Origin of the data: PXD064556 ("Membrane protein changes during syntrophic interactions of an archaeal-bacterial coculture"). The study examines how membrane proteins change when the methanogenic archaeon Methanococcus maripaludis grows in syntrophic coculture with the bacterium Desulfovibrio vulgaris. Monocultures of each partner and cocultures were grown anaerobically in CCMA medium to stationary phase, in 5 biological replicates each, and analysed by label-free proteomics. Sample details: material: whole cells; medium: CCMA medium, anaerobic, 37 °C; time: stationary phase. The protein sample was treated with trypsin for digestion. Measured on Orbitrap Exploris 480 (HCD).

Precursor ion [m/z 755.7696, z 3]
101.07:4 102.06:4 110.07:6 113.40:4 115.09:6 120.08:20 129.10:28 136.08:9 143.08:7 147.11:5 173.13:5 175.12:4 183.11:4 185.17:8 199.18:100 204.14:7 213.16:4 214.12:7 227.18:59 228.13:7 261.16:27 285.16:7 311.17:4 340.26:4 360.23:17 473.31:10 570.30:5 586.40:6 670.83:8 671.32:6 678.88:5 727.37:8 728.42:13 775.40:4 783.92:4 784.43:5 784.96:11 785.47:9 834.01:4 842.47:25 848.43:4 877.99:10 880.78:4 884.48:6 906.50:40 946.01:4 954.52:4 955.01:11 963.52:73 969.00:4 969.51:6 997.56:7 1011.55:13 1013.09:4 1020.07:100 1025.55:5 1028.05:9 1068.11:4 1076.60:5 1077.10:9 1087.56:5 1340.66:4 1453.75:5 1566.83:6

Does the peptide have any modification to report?
The answer is no.

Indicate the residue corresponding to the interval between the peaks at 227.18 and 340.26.
It works out to 113.08, which fits leucine or isoleucine (L/I) (residue mass 113.08).

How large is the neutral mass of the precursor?
The m/z less the proton mass (1.00728), all multiplied by 3, is 2264.287 Da.

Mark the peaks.
147.11 -> y1, 204.14 -> y2, 261.16 -> y3, 360.23 -> y4, 473.31 -> y5, 586.40 -> y6, 1087.56 -> y11, 678.88 -> y13(2+), 728.42 -> y14(2+), 784.96 -> y15(2+), 842.47 -> y16(2+), 877.99 -> y17(2+), 906.50 -> y18(2+), 963.52 -> y19(2+), 1020.07 -> y20(2+), 1076.60 -> y21(2+), 227.18 -> b2, 340.26 -> b3, 129.10 -> y1-18, 884.48 -> y9-17, 954.52 -> y19-18(2+), 955.01 -> y19-17(2+), 1011.55 -> y20-17(2+), 1068.11 -> y21-17(2+), 199.18 -> a2, 185.17 -> internal IV-28, 213.16 -> internal IV, 214.12 -> internal VGG, 228.13 -> internal LN, 285.16 -> internal LNG, 102.06 -> imm E, 1077.10 -> y21(2+)+i

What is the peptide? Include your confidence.
LILNGADIVRIGEDAELLVGGK
Estimated probability: 99%
Not ruled out: nothing close

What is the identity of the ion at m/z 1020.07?
Assignment for m/z 1020.07: y20(2+), i.e. the last 20 residues (LNGADIVRIGEDAELLVGGK), charge 2+.

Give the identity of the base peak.
Peak at m/z 1020.07, assigned y20(2+): the last 20 residues (LNGADIVRIGEDAELLVGGK), charge 2+.